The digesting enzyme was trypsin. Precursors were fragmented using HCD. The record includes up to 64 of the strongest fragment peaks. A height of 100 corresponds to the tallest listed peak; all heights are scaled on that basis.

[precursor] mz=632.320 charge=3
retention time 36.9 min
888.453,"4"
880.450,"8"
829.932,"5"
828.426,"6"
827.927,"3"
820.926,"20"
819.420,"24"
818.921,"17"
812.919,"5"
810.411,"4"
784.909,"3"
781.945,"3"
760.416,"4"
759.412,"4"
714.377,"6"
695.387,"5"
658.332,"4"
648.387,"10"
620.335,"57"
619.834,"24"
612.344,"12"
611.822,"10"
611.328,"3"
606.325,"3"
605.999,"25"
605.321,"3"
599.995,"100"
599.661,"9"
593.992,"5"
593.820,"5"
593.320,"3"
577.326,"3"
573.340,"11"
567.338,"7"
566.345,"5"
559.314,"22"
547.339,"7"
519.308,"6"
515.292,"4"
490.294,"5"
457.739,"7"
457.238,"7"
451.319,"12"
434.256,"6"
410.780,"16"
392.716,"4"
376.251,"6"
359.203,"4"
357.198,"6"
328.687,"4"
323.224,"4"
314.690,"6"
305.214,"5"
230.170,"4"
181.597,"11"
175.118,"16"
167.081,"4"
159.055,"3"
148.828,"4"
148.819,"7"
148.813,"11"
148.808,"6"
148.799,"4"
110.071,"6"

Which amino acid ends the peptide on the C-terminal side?
It is arginine (R).

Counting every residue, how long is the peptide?
14 residues long.

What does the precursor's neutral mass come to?
Subtract 1.00728 from the m/z and multiply the result by 3: 1893.938 Da.

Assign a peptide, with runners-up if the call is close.
[TMTpro]-ANS[Phospho]PPREFPPATAR - 0.99

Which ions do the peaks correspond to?
y1	175.118
y5	515.292
y6	612.344
y7	759.412
y8	888.453
y11 2+	619.834
b1	376.251
b2	490.294
b3-H3PO4	559.314
b8-H3PO4 2+	593.320
precursor-H3PO4 3+	599.661
intact tag	305.214
b8-H3PO4 2+ isotope	593.820

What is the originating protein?
Proteasome inhibitor PI31 subunit (Psmf1, Q8BHL8), residues 151 to 164.

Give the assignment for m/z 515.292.
m/z 515.292 is assigned as y5, that is, the last 5 residues (PATAR), charge 1+.

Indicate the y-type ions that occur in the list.
y1, y5, y6, y7, y8 and y11.